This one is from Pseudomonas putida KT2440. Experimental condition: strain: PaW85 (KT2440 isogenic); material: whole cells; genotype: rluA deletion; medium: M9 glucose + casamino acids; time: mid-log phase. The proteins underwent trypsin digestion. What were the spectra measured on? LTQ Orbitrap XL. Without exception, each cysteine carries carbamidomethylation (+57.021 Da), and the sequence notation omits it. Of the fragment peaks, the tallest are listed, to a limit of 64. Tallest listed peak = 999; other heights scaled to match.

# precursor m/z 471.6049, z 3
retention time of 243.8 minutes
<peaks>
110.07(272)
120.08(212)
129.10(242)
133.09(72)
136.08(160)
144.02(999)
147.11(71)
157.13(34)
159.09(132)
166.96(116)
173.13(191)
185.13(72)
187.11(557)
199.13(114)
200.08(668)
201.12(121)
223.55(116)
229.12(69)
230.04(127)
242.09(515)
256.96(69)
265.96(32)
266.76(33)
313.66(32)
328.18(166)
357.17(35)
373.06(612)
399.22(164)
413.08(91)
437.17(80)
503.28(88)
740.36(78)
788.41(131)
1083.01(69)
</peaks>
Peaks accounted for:
129.10,y(1)-H2O
147.11,y(1)
187.11,a(2)
328.18,b(3)
399.22,b(4)
503.28,y(4)
788.41,y(7)
Peptide call: DVLALLDGLDIQK
Confidence in the match: high, 90%
Also possible: none
Monoisotopic mass: 1411.7922 Da
Mass error: +0.4 ppm
Backbone bonds with an ion: 5 of 12
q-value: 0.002
Protein's organism: Pseudomonas putida
Measured neutral mass: 1411.793 Da
Order taken from the database: D1-L3, D7-L9, D10-Q12